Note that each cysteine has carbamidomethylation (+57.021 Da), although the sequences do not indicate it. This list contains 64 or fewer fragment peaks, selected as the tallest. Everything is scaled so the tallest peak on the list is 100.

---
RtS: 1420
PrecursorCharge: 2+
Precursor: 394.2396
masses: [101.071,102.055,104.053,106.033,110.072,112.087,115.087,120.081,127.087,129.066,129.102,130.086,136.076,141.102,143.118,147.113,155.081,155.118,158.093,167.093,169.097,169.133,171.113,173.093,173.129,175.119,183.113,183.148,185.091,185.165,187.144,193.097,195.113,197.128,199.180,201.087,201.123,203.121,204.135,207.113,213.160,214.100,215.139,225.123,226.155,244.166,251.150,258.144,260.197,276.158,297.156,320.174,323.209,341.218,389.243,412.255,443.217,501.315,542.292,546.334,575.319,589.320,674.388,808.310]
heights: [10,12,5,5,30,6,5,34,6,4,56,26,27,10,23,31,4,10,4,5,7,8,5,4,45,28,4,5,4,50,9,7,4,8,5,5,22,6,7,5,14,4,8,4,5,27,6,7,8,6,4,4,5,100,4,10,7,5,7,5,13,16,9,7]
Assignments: y1 147.113 | y2 244.166 | y3 341.218 | y4 412.255 | y5 575.319 | y6 674.388 | b2 213.160 | y1-H2O 129.102 | y1-NH3 130.086 | y2-H2O 226.155 | y3-H2O 323.209 | a2 185.165 | imm. Y 136.076
Best match: IVYAPPK
Confidence: 0.99
Monoisotopic mass: 786.4640 Da
Error: +0.9 ppm
Bonds covered: 6 of 6
From protein: Multidrug resistance-associated protein 1 (Abcc1, O35379)

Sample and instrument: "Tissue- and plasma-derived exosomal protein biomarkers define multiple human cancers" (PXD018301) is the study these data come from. Species in the dataset: Homo sapiens and Mus musculus. Experimental condition: strain: 4T1 (breast cancer cell line); material: exosomes from cell culture supernatant; extract: sequential ultracentrifugation, tryptic digest. The enzyme used for digestion was trypsin. The peptide ions were fragmented by HCD.